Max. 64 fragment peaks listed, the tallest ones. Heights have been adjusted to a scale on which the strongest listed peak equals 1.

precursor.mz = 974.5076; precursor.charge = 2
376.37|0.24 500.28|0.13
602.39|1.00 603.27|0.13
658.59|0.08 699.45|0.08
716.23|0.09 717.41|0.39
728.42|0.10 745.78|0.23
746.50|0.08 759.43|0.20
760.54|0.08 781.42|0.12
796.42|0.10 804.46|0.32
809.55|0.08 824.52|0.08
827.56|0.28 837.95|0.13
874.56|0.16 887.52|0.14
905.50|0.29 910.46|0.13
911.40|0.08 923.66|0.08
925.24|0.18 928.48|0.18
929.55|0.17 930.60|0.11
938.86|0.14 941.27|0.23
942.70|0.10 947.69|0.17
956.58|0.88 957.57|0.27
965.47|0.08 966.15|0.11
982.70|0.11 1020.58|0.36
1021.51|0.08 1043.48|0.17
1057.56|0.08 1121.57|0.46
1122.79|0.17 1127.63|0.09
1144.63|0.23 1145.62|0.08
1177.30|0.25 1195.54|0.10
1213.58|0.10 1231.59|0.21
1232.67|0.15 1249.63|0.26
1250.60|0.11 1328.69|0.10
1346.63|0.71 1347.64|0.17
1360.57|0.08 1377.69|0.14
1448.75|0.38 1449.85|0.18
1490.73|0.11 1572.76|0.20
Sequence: SSVLIAQQTDTSDPEK[TMT6plex]
Estimated confidence: 0.99
Runners-up: -
Formula: C79[13C]4H139N20[15N]O32
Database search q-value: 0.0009
Measured neutral mass: 1947.001 Da
Stretches of unproven order: S1-V3, P14-E15
Identified fragments: y1 (376.37) | b5 (500.28) | y3 (602.39) | y3 isotope (603.27) | y4 (717.41) | y12^2+ (781.42) | y5 (804.46) | b8-H2O (809.55) | b8 (827.56) | y13^2+ (837.95) | y6-H2O or y14^2+ (887.52) | y6 (905.50) | b9-H2O (910.46) | b9-H2O isotope (911.40) | b9 (928.48) | p-H2O^2+ (965.47) | y7 (1020.58) | y7 isotope (1021.51) | b10 (1043.48) | y8 (1121.57) | b11-NH3 (1127.63) | b11 (1144.63) | b11 isotope (1145.62) | b12-H2O (1213.58) | b12 or y9-H2O (1231.59) | y9 (1249.63) | y9 isotope (1250.60) | b13-H2O (1328.69) | b13 (1346.63) | b13 isotope (1347.64) | y10-NH3 (1360.57) | y10 (1377.69) | y11 (1448.75) | y11 isotope (1449.85) | b15 (1572.76)

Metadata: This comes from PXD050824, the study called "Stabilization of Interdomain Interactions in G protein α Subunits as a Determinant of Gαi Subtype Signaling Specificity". Origin (species): Homo sapiens. Protease: trypsin. Instrument used: Orbitrap Fusion. Fragmentation used: CID. MS2 resolution: low (0.5 m/z tolerance).